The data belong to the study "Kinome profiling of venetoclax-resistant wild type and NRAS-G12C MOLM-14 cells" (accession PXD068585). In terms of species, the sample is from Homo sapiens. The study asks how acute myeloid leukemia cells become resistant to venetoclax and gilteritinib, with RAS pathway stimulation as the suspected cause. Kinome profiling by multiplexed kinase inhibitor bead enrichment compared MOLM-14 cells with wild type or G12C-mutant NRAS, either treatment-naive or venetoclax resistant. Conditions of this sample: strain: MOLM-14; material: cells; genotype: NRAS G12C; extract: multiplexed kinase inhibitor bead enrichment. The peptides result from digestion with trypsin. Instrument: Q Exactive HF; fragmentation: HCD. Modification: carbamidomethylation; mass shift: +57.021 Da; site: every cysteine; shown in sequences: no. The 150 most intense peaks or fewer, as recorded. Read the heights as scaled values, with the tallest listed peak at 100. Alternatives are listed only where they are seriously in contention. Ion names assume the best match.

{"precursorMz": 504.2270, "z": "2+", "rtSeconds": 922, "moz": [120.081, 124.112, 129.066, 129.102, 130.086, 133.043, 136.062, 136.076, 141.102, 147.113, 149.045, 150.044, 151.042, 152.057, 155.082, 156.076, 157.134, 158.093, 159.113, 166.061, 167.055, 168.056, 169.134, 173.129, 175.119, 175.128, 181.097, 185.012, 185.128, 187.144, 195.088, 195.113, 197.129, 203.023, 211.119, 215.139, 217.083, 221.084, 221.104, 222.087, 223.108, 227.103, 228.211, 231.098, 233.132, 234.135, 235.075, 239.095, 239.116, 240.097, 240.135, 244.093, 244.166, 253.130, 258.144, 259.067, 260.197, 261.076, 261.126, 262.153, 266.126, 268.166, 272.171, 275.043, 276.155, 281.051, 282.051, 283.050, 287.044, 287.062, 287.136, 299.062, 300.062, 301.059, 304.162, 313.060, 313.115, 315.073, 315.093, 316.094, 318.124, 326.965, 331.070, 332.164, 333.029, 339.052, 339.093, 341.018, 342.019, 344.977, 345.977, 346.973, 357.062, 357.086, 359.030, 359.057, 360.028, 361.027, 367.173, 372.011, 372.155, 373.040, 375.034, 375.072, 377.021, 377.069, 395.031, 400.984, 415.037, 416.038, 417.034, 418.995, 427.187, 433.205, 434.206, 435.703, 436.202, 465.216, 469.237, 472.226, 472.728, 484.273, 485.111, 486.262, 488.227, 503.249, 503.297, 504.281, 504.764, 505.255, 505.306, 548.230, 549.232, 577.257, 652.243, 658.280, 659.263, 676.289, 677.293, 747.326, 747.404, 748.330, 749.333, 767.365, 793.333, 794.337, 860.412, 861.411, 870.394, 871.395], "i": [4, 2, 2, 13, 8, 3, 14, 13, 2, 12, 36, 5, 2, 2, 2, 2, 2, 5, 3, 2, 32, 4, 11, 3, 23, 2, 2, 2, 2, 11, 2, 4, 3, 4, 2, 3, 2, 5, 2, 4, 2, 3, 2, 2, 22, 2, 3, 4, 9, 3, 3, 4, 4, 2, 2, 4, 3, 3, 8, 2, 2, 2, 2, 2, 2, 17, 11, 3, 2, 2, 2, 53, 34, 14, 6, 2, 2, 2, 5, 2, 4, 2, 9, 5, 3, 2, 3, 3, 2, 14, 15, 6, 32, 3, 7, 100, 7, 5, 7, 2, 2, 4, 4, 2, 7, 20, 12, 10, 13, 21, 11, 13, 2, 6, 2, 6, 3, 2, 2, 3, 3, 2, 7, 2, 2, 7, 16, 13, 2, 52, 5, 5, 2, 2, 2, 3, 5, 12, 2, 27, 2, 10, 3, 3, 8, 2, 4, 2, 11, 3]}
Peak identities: 175.119 [y1 +R], 304.162 [y2 +E], 433.205 [y3 +E], 548.230 [y4 +D], 676.289 [y5 +Q], 747.326 [y6 +A], 860.412 [y7 +L], 261.126 [b2 +M[Oxidation]L], 332.164 [b3 +A], 158.093 [y1-NH3], 287.136 [y2-NH3], 658.280 [y5-H2O], 659.263 [y5-NH3], 197.129 [b2-CH4SO], 268.166 [b3-CH4SO], 233.132 [a2], 472.226 [precursor-CH4SO^2], 234.135 [a2+i], 434.206 [y3+i], 472.728 [precursor-CH4SO^2+i], 549.232 [y4+i], 677.293 [y5+i], 748.330 [y6+i], 749.333 [y6+2i], 861.411 [y7+i]
Call: M[Oxidation]LAQDEER - 90%
Chemical formula: C39H66N12O17S
Precursor mass error: +0.5 ppm
Bond coverage: 7 of 7
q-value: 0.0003
Species: Homo sapiens
Measured neutral mass: 1006.439 Da
Peptide ends: one end was not made by the enzyme